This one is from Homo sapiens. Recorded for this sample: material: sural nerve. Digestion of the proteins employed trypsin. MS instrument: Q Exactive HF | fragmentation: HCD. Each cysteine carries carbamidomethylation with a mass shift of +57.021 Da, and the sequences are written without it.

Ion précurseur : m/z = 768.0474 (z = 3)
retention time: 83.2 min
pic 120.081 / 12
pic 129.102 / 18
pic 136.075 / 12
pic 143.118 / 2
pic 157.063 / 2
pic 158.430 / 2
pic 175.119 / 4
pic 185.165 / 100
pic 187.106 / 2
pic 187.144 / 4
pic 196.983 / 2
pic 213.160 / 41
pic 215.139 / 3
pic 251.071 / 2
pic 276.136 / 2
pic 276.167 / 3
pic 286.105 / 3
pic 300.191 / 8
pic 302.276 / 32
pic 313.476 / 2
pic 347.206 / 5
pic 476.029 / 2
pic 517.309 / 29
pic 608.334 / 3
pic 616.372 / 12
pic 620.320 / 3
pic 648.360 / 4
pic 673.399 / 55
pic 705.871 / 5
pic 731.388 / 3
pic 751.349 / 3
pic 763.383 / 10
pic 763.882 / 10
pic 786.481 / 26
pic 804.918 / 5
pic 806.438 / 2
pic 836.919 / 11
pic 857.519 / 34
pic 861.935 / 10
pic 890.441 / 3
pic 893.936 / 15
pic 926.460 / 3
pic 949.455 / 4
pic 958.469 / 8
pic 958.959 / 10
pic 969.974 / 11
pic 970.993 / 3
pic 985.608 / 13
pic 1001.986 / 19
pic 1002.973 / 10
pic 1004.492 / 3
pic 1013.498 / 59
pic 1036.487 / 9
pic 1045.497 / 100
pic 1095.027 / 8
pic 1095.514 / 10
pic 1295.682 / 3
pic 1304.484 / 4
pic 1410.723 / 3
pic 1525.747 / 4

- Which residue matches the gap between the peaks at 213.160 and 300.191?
  The spacing comes out at 87.031. That corresponds to serine (S), residue mass 87.032.

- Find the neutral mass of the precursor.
  Applying (m/z − 1.00728) × 3 yields 2301.120 Da.

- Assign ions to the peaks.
  y1 +R at 175.119, y2 +T at 276.167, y3 +A at 347.206, y5 +GL at 517.309, y6 +V at 616.372, y7 +G at 673.399, y8 +L at 786.481, y9 +A at 857.519, y10 +K at 985.608, y12++ +YM(+15.99) at 648.360, y13 +D at 1410.723, y13++ at 705.871, y14 +D at 1525.747, y14++ at 763.383, y15++ +F at 836.919, y16++ +N at 893.936, y17++ +E at 958.469, y18++ +S at 1001.986, y19++ +S at 1045.497, y20++ +V at 1095.027, b2 +LV at 213.160, b3 +S at 300.191, y14-CH4SO++ at 731.388, y15-CH4SO++ at 804.918, y17-CH4SO++ at 926.460, y17-H2O++ at 949.455, y19-CH4SO++ at 1013.498, y19-H2O++ at 1036.487, b18-NH3++ at 969.974, a2 at 185.165, internal-VS at 187.106, internal-M(+15.99)K at 276.136, F immonium at 120.081, Y immonium at 136.075, y14++ isotope at 763.882

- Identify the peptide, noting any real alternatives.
  1) LVSSENFDDYM(+15.99)KALGVGLATR - good